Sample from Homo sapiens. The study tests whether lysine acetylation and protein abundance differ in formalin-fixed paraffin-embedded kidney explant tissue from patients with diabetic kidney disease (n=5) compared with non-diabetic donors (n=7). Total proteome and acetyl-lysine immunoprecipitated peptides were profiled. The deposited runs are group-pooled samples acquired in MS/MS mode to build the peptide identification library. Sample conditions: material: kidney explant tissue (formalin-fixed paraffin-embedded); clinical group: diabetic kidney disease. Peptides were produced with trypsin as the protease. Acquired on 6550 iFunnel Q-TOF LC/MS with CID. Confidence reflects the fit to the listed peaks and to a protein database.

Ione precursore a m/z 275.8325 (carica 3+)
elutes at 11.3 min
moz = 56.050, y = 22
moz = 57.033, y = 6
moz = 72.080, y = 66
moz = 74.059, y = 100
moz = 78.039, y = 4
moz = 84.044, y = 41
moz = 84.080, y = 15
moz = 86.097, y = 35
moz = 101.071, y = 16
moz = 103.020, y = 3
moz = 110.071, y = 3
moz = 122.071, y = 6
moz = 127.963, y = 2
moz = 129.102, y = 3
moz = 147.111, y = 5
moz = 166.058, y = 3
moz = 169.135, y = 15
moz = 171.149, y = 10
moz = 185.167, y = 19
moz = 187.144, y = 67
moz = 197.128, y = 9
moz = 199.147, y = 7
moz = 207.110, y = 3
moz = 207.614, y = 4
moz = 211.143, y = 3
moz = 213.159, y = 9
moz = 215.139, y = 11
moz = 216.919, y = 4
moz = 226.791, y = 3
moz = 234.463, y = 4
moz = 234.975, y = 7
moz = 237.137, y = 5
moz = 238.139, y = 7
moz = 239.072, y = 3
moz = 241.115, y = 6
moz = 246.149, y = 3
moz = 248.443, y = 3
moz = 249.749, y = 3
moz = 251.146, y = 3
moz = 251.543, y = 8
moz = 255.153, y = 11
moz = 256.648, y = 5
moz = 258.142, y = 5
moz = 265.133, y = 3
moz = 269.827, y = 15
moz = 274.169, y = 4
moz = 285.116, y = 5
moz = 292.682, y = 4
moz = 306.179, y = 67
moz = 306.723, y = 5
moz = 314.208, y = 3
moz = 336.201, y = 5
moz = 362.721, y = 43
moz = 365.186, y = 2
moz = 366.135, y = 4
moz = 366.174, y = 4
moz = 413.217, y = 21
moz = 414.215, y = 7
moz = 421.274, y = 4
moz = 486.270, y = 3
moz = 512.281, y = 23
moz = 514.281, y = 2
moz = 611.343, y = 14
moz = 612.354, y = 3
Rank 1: TLVVHEK (prob. 0.95)
PTMs: none | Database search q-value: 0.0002 | Protein's organism: Homo sapiens
Peak assignments:
immonium V	72.080
y1++	74.059
immonium E-H2O	84.044
immonium K-NH3	84.080
immonium L/I	86.097
immonium H	110.071
y1-H2O	129.102
y1	147.111
a2	187.144
b2-H2O	197.128
y3++	207.110
int. LV	213.159
b2	215.139
y4++	256.648
y2-H2O	258.142
precursor-H2O+++	269.827
y5++	306.179
b3	314.208
int. VVH	336.201
y6++	362.721
int. VHE	366.174
y3	413.217
y4	512.281
y5	611.343